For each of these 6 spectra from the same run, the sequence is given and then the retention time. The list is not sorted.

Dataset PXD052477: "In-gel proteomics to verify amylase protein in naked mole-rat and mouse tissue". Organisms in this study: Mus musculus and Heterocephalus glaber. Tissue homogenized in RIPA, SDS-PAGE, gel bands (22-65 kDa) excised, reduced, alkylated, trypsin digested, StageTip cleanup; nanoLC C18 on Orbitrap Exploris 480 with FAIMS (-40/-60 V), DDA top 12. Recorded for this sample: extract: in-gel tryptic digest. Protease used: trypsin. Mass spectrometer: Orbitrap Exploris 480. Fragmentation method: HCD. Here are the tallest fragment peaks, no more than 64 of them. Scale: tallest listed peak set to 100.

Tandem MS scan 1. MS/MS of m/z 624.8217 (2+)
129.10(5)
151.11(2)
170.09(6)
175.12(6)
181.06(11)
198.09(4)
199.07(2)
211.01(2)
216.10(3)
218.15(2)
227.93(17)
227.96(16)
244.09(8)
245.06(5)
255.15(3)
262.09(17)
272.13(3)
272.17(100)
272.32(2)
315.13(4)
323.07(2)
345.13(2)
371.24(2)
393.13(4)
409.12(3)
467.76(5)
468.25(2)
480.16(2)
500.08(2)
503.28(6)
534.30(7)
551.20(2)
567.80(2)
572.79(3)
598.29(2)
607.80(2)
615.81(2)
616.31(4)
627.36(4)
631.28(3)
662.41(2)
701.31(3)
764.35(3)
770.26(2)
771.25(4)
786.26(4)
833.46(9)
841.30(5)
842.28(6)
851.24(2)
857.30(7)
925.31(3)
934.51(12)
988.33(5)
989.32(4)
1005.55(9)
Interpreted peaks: 175.12 y1 +R, 272.17 y2 +P, 371.24 y3 +V, 534.30 y4 +Y, 833.46 y7 +GNK, 934.51 y8 +T, 467.76 y8++, 1005.55 y9 +A, 503.28 y9++, 567.80 y10++ +E, 244.09 b2 +NE, 315.13 b3 +A, 255.15 y2-NH3, 216.10 a2, 615.81 precursor-H2O++, 616.31 precursor-NH3++
Match: NEATGNKYVPR
Posterior probability: 0.99
Lower-ranked matches: n/a
Retention time: 16.4 min

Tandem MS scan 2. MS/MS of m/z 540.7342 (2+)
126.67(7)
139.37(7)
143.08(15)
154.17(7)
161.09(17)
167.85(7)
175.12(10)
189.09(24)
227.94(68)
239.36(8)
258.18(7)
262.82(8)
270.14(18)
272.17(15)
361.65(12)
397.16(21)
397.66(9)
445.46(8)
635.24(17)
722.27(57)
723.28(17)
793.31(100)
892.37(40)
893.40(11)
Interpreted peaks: 175.12 y1 +R, 635.24 y4 +C(cam)M(ox)H(ox), 722.27 y5 +S, 361.65 y5++, 793.31 y6 +A, 397.16 y6++, 892.37 y7 +V, 189.09 b2 +ST, 270.14 b3-H2O, 161.09 a2
Match: STVASC(cam)M(ox)H(ox)R
Posterior probability: 0.90
Lower-ranked matches: n/a
Retention time: 7.5 min

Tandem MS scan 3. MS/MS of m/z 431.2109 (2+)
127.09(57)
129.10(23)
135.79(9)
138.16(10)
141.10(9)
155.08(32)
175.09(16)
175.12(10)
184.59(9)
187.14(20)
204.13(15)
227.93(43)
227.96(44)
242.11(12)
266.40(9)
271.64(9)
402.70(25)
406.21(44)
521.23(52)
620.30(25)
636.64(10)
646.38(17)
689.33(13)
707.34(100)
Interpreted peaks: 204.13 y2 +GK, 406.21 y3 +W(ox), 521.23 y4 +D, 620.30 y5 +V, 707.34 y6 +S, 402.70 y7++ +P, 155.08 b2 +GP, 242.11 b3 +S, 129.10 y1-H2O, 689.33 y6-H2O, 127.09 a2
Match: GPSVDW(ox)GK
Posterior probability: 0.90
Lower-ranked matches: n/a
Retention time: 21.4 min

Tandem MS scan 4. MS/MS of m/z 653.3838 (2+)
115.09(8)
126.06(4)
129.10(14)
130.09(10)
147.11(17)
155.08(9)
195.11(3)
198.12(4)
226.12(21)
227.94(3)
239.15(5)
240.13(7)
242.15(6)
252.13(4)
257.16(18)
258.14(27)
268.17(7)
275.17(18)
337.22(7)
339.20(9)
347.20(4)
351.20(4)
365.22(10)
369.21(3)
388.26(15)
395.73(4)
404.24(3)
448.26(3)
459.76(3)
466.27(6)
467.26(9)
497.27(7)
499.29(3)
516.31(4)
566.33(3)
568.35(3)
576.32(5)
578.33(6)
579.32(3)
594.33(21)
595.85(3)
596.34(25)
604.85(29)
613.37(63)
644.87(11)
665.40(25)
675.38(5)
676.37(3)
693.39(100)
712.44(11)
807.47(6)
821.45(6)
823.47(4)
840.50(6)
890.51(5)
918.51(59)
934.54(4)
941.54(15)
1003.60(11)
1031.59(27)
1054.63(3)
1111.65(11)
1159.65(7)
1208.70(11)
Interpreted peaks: 147.11 y1 +K, 275.17 y2 +Q, 388.26 y3 +I, 613.37 y5 +PQ, 712.44 y6 +V, 840.50 y7 +Q, 941.54 y8 +T, 1054.63 y9 +L, 1111.65 y10 +G, 1208.70 y11 +P, 604.85 y11++, 195.11 b2 +PP, 252.13 b3 +G, 365.22 b4 +L, 466.27 b5 +T, 594.33 b6 +Q, 693.39 b7 +V, 918.51 b9 +PQ, 1031.59 b10 +I, 1159.65 b11 +Q, 129.10 y1-H2O, 130.09 y1-NH3, 257.16 y2-H2O, 258.14 y2-NH3, 499.29 y4-NH3, 596.34 y5-NH3, 823.47 y7-NH3, 595.85 y11-H2O++, 448.26 b5-H2O, 576.32 b6-H2O, 675.38 b7-H2O, 676.37 b7-NH3, 337.22 a4, 566.33 a6, 665.40 a7, 890.51 a9, 1003.60 a10, 644.87 precursor-NH3++, 155.08 int. PG, 198.12 int. PQ-CO, 226.12 int. PQ, 242.15 int. QI, 268.17 int. PGL, 339.20 int. PQI, 369.21 int. PGLT, 467.26 int. PQIQ, 497.27 int. PGLTQ
Match: PPGLTQVPQIQK
Posterior probability: 0.99
Lower-ranked matches: n/a
Retention time: 39.4 min

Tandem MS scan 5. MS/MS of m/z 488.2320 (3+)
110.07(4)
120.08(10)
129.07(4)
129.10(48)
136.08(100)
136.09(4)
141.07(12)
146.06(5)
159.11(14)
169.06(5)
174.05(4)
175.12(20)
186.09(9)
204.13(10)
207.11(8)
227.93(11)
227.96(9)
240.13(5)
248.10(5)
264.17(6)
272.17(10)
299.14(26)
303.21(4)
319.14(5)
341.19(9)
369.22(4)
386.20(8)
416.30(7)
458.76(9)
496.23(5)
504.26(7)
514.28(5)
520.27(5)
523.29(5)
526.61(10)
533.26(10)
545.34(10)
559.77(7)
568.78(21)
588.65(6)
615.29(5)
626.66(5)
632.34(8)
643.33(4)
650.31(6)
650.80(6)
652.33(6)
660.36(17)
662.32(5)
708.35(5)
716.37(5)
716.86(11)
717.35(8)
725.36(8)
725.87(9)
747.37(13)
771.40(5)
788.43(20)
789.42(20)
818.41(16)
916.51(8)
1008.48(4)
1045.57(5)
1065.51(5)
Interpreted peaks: 204.13 y2 +GK, 341.19 y3 +H, 504.26 y4 +Y, 632.34 y5 +K, 747.37 y6 +D, 818.41 y7 +A, 1008.48 y8 +W(kyn), 1065.51 y9 +G, 533.26 y9++, 568.78 y10++ +A, 650.31 y11++ +Y, 129.10 y1-H2O, 496.23 y8-NH3++, 559.77 y10-H2O++, 299.14 a2, 319.14 int. AGW(kyn), 110.07 imm. H, 136.08 imm. Y
Match: YYAGW(kyn)ADKYHGK
Posterior probability: 0.90
Lower-ranked matches: n/a
Retention time: 21.6 min

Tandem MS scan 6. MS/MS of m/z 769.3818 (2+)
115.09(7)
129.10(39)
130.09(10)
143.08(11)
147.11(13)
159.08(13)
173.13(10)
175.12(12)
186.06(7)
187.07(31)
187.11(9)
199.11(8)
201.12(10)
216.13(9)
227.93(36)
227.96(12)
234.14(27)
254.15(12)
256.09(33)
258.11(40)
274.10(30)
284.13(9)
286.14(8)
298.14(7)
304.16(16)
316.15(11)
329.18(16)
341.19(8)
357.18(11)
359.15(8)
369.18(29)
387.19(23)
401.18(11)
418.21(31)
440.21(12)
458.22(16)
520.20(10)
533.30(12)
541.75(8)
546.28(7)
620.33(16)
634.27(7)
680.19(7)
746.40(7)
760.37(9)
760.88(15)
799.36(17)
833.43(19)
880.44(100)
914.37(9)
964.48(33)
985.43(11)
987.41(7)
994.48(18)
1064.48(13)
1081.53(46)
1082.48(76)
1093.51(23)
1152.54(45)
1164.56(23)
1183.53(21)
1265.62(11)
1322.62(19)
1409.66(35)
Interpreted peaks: 175.12 y1 +R, 304.16 y2 +E, 546.28 y4 +LE, 746.40 y6 +SI, 833.43 y7 +S, 964.48 y8 +M, 1093.51 y9 +E, 1164.56 y10 +A, 1265.62 y11 +T, 1322.62 y12 +G, 1409.66 y13 +S, 216.13 b2 +KS, 199.11 b2-NH3, 357.18 b4-NH3, 760.37 precursor-H2O++
Match: KSGTAEMSSILEER
Posterior probability: 0.99
Lower-ranked matches: n/a
Retention time: 34.8 min